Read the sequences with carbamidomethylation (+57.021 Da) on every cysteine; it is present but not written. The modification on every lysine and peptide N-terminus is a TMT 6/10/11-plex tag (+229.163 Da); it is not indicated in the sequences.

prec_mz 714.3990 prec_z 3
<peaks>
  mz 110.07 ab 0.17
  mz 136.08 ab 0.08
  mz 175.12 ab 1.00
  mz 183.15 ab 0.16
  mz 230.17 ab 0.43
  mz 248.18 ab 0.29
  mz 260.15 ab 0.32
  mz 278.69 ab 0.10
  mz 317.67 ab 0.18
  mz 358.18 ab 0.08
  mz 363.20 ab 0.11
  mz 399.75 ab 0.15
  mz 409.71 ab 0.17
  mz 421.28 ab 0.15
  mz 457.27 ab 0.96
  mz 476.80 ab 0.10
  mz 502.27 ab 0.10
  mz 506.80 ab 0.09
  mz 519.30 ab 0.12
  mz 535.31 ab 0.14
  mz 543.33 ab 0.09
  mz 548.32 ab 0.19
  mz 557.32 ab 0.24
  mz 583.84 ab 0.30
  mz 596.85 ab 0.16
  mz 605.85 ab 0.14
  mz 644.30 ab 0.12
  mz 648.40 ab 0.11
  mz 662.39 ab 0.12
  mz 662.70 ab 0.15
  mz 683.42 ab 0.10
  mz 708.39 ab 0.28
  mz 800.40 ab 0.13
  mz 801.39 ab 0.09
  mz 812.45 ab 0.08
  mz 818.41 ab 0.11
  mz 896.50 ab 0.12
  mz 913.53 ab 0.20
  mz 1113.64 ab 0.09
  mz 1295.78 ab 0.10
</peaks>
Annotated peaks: 175.12: y_1 | 230.17: tag ion | 260.15: y_4++ | 278.69: b_3++ | 317.67: y_5++ | 399.75: b_5++ | 409.71: y_7++ | 457.27: b_6++ | 502.27: y_4-NH3 | 506.80: b_7++ | 519.30: y_4 | 548.32: b_8-H2O++ | 557.32: b_8++ | 596.85: b_9-H2O++ | 605.85: b_9++ | 644.30: internal PSDSTR | 662.39: b_10++ | 708.39: precursor-H2O+++ | 800.40: y_7-H2O | 801.39: y_7-NH3 | 818.41: y_7 | 896.50: b_6-NH3 | 913.53: b_6 | 1113.64: b_8
What it could be:
1) IGRIEDVTPIPSDSTRR [99%]
Precursor error: -2.4 ppm; Share of listed intensity explained: 72%; Backbone bonds with an ion: 10 of 16; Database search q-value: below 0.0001; Protein match: Small ribosomal subunit protein uS11 (Rps14, P62264); Protein's organism: Mus musculus; Order taken from the database: I1-R3, I4-E5, P11-S12, S14-R16

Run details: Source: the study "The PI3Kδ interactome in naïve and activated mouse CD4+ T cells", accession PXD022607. The material is from Mus musculus. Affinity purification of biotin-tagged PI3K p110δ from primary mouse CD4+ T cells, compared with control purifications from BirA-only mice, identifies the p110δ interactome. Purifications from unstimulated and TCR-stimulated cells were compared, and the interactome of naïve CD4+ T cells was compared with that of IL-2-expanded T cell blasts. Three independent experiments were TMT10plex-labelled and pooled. Experimental condition: material: CD4+ T cell blasts; extract: streptavidin affinity purification; mixed: p110δ-AviTag vs control pull-down, unstimulated vs TCR-stimulated. Proteins were proteolysed with trypsin. MS instrument: Q Exactive Plus | fragmentation: HCD.